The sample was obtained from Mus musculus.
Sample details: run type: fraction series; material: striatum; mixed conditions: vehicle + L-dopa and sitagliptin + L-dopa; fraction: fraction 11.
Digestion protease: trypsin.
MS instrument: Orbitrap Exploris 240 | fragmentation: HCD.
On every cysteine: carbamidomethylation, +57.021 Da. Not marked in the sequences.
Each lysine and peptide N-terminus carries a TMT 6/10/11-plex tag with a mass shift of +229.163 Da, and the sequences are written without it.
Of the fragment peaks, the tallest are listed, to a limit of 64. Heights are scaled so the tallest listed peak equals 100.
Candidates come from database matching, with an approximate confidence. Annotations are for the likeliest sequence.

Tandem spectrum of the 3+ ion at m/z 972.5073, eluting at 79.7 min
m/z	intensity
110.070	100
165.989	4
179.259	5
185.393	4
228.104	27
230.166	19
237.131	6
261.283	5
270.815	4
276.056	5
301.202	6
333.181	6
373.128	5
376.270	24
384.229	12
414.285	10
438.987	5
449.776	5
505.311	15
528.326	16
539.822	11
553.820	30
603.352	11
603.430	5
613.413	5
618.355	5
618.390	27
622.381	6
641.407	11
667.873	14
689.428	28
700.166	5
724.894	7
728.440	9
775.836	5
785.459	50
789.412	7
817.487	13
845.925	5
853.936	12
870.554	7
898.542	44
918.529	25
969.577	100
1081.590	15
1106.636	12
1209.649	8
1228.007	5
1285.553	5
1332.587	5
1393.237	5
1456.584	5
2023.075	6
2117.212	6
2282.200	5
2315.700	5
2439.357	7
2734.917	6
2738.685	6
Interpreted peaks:
376.270 y1
505.311 y2
618.390 y3
689.428 y4
817.487 y5
918.529 y6
1081.590 y7
1209.649 y8
301.202 b1
414.285 b2
528.326 b3
641.407 b4
728.440 b5
785.459 b6
898.542 b7
969.577 b8
1106.636 b9
553.820 b9++
603.352 b10++
667.873 b11++
724.894 b12++
789.412 b13++
853.936 b14++
613.413 a4
237.131 internal HV
373.128 internal ENE
110.070 H immonium
230.166 intact tag
Match: AINISGLAHVENEEQYTQALEK
Posterior probability: 99%
Elemental formula: C122[13C]8H209N31[15N]2O42 | Monoisotopic mass: 2914.5442 Da | Bond coverage: 21 of 21 | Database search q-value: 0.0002 | Protein match: Arf-GAP with SH3 domain, ANK repeat and PH domain-containing protein 2 (Asap2, Q7SIG6) | Organism: Mus musculus